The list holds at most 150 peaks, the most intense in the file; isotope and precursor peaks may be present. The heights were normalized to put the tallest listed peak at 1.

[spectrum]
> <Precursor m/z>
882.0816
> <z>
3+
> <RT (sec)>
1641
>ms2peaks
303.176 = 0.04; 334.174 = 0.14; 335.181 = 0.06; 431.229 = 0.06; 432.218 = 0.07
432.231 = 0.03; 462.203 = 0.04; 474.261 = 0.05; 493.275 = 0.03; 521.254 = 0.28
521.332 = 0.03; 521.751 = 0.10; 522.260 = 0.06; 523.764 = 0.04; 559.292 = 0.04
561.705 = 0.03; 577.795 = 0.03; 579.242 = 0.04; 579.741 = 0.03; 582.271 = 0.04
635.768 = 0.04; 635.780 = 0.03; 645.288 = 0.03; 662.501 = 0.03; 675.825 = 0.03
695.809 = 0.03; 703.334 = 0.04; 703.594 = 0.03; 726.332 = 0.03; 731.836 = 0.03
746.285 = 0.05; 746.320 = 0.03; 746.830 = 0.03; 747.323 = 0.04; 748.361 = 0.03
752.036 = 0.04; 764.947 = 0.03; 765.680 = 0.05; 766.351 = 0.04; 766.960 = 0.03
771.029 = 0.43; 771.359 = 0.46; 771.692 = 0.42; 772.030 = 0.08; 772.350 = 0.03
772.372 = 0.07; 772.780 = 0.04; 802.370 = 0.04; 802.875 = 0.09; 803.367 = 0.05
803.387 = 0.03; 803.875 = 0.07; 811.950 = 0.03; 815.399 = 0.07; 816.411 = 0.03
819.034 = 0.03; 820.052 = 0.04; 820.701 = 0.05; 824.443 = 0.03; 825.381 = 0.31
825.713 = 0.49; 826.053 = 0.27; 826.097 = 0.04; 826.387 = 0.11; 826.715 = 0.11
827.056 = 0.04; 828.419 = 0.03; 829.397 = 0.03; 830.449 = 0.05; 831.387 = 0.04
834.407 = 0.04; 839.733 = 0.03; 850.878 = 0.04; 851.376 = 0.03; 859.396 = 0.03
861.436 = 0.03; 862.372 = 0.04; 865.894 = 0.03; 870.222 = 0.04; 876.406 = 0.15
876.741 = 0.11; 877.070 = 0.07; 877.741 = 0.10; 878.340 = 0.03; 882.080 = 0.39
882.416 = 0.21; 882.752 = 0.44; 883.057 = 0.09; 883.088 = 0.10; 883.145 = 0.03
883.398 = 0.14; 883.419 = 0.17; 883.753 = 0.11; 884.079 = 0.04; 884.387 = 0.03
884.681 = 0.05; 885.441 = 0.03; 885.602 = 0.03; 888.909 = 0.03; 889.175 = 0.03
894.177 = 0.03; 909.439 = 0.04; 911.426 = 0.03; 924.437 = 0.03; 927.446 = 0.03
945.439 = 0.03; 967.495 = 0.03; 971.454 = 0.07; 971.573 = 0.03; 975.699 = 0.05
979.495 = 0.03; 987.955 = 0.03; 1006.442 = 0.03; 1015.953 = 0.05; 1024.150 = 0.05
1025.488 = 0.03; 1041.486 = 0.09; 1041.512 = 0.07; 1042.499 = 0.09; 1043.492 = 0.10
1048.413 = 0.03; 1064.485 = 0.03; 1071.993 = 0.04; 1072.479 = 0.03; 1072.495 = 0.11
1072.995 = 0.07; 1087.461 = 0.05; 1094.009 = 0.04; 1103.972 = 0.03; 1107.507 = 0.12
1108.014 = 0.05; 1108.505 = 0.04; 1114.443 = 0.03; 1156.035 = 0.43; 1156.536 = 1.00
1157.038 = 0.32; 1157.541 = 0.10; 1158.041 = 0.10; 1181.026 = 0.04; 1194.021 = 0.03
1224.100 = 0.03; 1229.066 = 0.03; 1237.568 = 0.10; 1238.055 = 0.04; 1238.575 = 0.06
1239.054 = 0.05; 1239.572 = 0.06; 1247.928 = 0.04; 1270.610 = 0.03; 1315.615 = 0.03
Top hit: GIYPASNQLDRDC(cam)LPEQQQQQR
Est. probability: 99%
Modifications: carbamidomethylation on C13
Molecular formula: C109H174N36O39S
Calculated mass: 2643.2460 Da
Mass error: -8.7 ppm
Bonds covered: 13 of 21
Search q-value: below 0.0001
Precursor neutral mass: 2643.223 Da
Residues the ladder does not order: G1-I2, S6-N7, D10-C13, P15-E16, Q21-R22
Fragment ions: y2 (303.176), b3 (334.174), b3 isotope (335.181), b4 (431.229), b4 isotope (432.231), y8 2+ (521.254), y8 2+ isotope (521.751), y4 (559.292), y9 2+ (577.795), b7 (703.334), y19 3+ (771.029), y19 3+ isotope (771.359), y19 3+ 2nd isotope (771.692), y19 3+ 3rd isotope (772.030), b14 2+ (802.370), b14 2+ isotope (802.875), y6 (815.399), y20 3+ (825.381), y20 3+ isotope (825.713), y20 3+ 2nd isotope (826.053), y20 3+ 3rd isotope (826.387), b8 (831.387), y13 2+ (850.878), y13 2+ isotope (851.376), precursor-NH3 3+ (876.406), precursor-NH3 3+ isotope (876.741), precursor-NH3 3+ 2nd isotope (877.070), precursor 3+ (882.080), precursor 3+ isotope (882.416), precursor 3+ 2nd isotope (882.752), precursor 3+ 3rd isotope (883.088), b9-NH3 (927.446), y15 2+ (971.454), b10-H2O (1041.486), y8 (1041.512), b10-H2O isotope (1042.499), b18 2+ (1043.492), y17 2+ (1071.993), y17 2+ isotope (1072.495), y17 2+ 2nd isotope (1072.995), b19 2+ (1107.507), b19 2+ isotope (1108.014), y19 2+ (1156.035), y19 2+ isotope (1156.536), y19 2+ 2nd isotope (1157.038), y19 2+ 3rd isotope (1157.541), y20-NH3 2+ (1229.066), y20 2+ (1237.568)

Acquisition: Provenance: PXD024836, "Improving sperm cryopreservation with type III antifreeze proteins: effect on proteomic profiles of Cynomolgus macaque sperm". Protein cleavage by trypsin. MS/MS acquired on timsTOF Pro.